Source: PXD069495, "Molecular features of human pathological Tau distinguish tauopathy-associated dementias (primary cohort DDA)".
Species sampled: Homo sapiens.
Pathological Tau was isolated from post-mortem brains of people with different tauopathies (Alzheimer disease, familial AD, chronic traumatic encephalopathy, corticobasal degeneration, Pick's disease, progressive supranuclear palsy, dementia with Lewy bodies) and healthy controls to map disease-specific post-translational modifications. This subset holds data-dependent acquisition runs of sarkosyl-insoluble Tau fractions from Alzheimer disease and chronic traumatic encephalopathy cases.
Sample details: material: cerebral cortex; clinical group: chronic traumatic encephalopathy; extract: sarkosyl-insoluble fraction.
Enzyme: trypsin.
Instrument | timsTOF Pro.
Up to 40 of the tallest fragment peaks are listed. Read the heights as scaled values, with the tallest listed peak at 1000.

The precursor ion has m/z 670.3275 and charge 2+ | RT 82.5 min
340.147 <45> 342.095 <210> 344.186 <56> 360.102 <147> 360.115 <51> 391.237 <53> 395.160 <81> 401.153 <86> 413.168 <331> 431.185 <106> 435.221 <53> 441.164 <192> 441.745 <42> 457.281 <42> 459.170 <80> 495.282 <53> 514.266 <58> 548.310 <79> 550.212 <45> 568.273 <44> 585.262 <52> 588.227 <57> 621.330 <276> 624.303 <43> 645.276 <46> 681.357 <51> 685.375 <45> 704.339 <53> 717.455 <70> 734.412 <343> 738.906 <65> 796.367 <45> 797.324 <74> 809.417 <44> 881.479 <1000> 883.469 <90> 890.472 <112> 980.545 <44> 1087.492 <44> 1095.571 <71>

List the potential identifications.
EDDVFLTELMK, 0.99

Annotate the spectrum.
342.095 -> b3-18; 360.102 -> b3; 391.237 -> y3; 441.164 -> b4-18; 459.170 -> b4; 588.227 -> b5-18; 621.330 -> y5; 734.412 -> y6; 881.479 -> y7; 980.545 -> y8; 1095.571 -> y9

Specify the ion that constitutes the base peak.
The signal at m/z 881.479 is annotated y7: the last 7 residues (FLTELMK), charge 1+.

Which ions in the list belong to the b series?
b3 and b4.

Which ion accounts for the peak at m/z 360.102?
m/z 360.102 is identified as b3, representing the first 3 residues (EDD), charge 1+.

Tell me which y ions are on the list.
y3, y5, y6, y7, y8 and y9.